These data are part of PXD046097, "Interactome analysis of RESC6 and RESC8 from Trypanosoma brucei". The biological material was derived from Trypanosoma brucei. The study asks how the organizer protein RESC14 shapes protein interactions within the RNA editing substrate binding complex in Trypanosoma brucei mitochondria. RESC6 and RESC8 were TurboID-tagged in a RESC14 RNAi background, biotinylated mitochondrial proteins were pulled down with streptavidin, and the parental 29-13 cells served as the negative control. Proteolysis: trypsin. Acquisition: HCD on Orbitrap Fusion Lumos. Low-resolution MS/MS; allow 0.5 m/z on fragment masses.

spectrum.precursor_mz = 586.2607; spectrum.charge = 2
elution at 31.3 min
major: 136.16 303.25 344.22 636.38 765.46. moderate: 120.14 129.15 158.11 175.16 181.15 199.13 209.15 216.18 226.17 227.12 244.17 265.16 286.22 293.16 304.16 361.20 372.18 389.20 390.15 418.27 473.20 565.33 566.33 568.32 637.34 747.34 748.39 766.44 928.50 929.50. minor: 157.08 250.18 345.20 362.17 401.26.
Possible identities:
1. ENYEAFDQR, secure, 99%
Modified residues: none
Elemental formula: C50H70N14O19
Calculated monoisotopic mass: 1170.4942 Da
Intensity explained: 76%
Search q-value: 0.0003
Organism: Trypanosoma brucei
Observed mass: 1170.507 Da
Assignments:
ion	m/z
y1	175.16
y2	303.25
y3	418.27
y4	565.33
y5	636.38
y6	765.46
y7	928.50
b2	244.17
y1-H2O	157.08
y1-NH3	158.11
y2-NH3	286.22
y3-NH3	401.26
y6-H2O	747.34
b2-H2O	226.17
b3-H2O	389.20
a2	216.18
imm. F	120.14
imm. Y	136.16
y4 iso1	566.33
y5 iso1	637.34
y6 iso1	766.44
y7 iso1	929.50